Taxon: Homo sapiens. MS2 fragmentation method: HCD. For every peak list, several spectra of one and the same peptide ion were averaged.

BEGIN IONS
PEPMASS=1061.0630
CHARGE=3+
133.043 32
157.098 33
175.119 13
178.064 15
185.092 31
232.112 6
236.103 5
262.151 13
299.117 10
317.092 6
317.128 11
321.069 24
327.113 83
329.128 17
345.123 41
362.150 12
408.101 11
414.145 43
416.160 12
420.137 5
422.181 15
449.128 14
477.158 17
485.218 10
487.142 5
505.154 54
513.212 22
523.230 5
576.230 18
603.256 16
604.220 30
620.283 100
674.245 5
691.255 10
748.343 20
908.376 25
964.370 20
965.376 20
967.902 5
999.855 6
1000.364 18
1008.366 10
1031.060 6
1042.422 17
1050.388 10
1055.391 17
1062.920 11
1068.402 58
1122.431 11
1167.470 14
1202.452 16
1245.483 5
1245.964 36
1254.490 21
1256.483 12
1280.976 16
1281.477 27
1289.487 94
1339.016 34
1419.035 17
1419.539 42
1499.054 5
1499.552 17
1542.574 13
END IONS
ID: PSC[+57.0215]C[+57.0215]VSSC[+57.0215]C[+57.0215]RPQC[+57.0215]C[+57.0215]QSVC[+57.0215]C[+57.0215]QPTC[+57.0215]SR (0.99)
Modifications: carbamidomethylation on C3, carbamidomethylation on C4, carbamidomethylation on C8, carbamidomethylation on C9, carbamidomethylation on C13, carbamidomethylation on C14, carbamidomethylation on C18, carbamidomethylation on C19 and carbamidomethylation on C23
Molecular formula: C116H193N43O44S9
Calculated monoisotopic mass: 3180.1673 Da
Matched intensity: 78%
Source protein: Keratin-associated protein 4-9 (KRTAP4-9, Q9BYQ8)
Residues: 42-66
Taxon: Homo sapiens
Order not shown by the fragments: P1-S2, R10-S16
Assigned peaks: {"175.119": "y1", "262.151": "y2", "422.181": "y3", "523.230": "y4", "620.283": "y5", "748.343": "y6", "908.376": "y7", "1068.402": "y8", "1167.470": "y9", "1042.422": "y16²⁺", "1122.431": "y17²⁺", "1202.452": "y18²⁺", "1245.964": "y19²⁺", "1289.487": "y20²⁺", "1339.016": "y21²⁺", "1419.035": "y22²⁺", "1499.054": "y23²⁺", "185.092": "b2", "345.123": "b3", "505.154": "b4", "604.220": "b5", "691.255": "b6", "603.256": "y5-NH3", "1050.388": "y8-H2O", "1280.976": "y20-NH3²⁺", "327.113": "b3-H2O", "487.142": "b4-H2O", "157.098": "a2", "317.128": "a3", "477.158": "a4", "576.230": "a5", "1055.391": "precursor-NH3³⁺", "321.069": "internal-C[+57.0215]C[+57.0215]", "408.101": "internal-SC[+57.0215]C[+57.0215]", "420.137": "internal-C[+57.0215]C[+57.0215]V", "449.128": "internal-QC[+57.0215]C[+57.0215]", "674.245": "internal-PQC[+57.0215]C[+57.0215]Q", "133.043": "imm. C(cam)", "1281.477": "y20-NH3²⁺+i", "1419.539": "y22²⁺+i", "1499.552": "y23²⁺+i"}